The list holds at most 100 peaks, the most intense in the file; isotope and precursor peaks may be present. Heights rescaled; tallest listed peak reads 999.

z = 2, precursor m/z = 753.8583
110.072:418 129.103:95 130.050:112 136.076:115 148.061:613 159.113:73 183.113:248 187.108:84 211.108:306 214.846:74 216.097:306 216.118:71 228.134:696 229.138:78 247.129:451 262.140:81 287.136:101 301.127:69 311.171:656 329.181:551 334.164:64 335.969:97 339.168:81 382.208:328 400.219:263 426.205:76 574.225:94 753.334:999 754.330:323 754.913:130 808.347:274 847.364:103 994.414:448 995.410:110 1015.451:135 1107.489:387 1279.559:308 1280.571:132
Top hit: INTAIN[+0.9840]AHYSSSVE 0.95
Modified residues: deamidation on N6
Molecular formula: C64H99N17O25
Theoretical neutral mass: 1505.6998 Da
Precursor mass error: +1.5 ppm
Matched intensity: 68%
Cleavages seen: 8 of 13
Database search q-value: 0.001
Protein match: Large ribosomal subunit protein uL29 (rpmC, P56052)
Protein's organism: Helicobacter pylori
Stretches of unproven order: I1-N2, N6-A7, H8-S11
Annotation:
228.134 → b2
311.171 → b3-H2O
148.061 → y1
329.181 → b3
247.129 → y2
994.414 → y9
110.072 → imm H
1107.489 → y10
382.208 → b4-H2O
216.097 → NT internal
211.108 → b2-NH3
808.347 → y7
400.219 → b4
136.076 → imm Y
130.050 → y1-H2O
995.410 → y9 iso1
287.136 → NTA internal
187.108 → SV internal
229.138 → b2 iso1
159.113 → SV-CO internal
301.127 → HY internal
334.164 → y3

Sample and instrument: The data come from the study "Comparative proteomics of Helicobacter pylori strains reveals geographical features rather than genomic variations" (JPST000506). Conditions of this sample: organism: Helicobacter pylori. Proteolysis: trypsin.